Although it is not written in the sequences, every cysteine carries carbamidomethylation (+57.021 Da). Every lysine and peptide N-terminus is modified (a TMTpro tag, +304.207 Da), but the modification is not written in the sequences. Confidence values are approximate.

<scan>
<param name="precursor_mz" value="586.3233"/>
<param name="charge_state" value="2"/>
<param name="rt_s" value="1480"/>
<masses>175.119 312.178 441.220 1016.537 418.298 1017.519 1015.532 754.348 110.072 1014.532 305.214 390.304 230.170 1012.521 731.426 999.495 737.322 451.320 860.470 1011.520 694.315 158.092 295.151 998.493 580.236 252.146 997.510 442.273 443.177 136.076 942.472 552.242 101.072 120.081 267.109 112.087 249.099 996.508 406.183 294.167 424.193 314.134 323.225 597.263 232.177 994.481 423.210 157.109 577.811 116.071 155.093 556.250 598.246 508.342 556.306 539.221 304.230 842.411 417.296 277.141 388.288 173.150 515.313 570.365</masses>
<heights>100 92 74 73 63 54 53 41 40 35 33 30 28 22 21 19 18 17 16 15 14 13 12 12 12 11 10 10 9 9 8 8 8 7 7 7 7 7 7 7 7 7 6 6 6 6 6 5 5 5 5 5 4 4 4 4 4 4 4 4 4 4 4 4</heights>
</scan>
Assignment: LPTDEHR (prob. 0.99)
PTMs: only the fixed ones
Molecular formula: C44[13C]7H83N13[15N]2O16
Error: +0.2 ppm
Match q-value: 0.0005
Ions assigned: 175.119 -> y1, 312.178 -> y2, 441.220 -> y3, 556.250 -> y4, 754.348 -> y6, 418.298 -> b1, 731.426 -> b4, 860.470 -> b5, 157.109 -> y1-H2O, 158.092 -> y1-NH3, 294.167 -> y2-H2O, 295.151 -> y2-NH3, 423.210 -> y3-H2O, 424.193 -> y3-NH3, 539.221 -> y4-NH3, 737.322 -> y6-NH3, 390.304 -> a1, 577.811 -> precursor-NH3++, 249.099 -> EH-H2O internal, 267.109 -> EH internal, 314.134 -> PTD internal, 443.177 -> PTDE internal, 580.236 -> PTDEH internal, 110.072 -> imm(H), 112.087 -> imm(R-NH3), 305.214 -> whole tag

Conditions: organism=Arabidopsis thaliana. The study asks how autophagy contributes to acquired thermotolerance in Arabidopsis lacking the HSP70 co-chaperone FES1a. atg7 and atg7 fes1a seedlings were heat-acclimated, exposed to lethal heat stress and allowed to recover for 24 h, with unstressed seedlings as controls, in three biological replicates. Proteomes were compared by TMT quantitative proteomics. The sample: material: seedlings; medium: MS solid medium. Protease: trypsin. Tandem mass spectra were obtained on Q Exactive HF by means of HCD fragmentation.